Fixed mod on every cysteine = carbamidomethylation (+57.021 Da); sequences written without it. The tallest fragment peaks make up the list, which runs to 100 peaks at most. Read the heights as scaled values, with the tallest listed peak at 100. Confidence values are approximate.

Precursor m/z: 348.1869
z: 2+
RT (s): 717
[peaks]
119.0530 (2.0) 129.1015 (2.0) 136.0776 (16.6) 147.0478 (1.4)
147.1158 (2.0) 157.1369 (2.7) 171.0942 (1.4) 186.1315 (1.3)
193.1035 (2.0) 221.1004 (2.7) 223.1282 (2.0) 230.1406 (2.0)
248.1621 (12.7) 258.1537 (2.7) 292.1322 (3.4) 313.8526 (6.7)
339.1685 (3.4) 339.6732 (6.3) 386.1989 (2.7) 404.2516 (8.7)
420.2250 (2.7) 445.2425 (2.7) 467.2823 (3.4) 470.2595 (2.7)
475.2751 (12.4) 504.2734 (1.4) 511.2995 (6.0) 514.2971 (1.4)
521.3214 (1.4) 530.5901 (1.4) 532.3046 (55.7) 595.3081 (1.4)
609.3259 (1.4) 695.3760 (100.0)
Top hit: YGAGVTK - secure, 99%
PTMs: none | Precursor error: -8.2 ppm | Intensity explained: 82% | Backbone bonds with an ion: 5 of 6
Ions assigned:
147.12 y1
248.16 y2
404.25 y4
475.28 y5
532.30 y6
221.10 b2
292.13 b3
129.10 y1-18
514.30 y6-18
258.15 y6-17^2
193.10 a2
339.67 parent-17^2
695.38 parent
136.08 Y immonium

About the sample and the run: Proteolysis was carried out with trypsin.